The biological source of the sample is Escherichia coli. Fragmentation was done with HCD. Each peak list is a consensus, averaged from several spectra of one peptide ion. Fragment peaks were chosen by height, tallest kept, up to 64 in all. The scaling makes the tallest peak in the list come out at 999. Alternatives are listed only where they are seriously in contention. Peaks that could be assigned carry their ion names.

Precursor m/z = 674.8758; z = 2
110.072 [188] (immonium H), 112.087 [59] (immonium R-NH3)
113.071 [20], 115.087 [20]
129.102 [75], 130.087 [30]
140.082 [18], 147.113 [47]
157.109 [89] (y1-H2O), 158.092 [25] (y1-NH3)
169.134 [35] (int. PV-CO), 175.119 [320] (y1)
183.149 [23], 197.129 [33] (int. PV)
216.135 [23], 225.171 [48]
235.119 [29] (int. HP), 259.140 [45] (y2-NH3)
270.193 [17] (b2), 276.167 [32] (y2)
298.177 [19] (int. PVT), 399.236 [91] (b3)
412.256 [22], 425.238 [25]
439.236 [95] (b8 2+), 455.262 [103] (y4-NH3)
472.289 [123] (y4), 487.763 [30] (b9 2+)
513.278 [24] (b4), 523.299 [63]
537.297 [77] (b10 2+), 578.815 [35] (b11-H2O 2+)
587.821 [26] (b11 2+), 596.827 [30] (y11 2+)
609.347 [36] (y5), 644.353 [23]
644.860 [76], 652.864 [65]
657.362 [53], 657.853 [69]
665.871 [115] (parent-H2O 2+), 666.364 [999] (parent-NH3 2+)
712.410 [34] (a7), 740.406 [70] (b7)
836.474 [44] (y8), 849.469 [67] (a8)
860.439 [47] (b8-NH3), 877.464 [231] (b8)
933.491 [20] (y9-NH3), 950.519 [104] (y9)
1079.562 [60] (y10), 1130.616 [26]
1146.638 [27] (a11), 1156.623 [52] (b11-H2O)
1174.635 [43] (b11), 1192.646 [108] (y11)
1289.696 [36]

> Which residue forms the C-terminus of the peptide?
It is arginine (R).

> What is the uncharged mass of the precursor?
It comes to 1347.737 Da, via (m/z − 1.00728) × 2.

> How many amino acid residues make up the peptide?
12 residues in total.

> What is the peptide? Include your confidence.
RIENGGLHPVTR
Confidence: very strong, 99%

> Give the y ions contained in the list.
y1, y2, y4, y5, y8, y9, y10 and y11.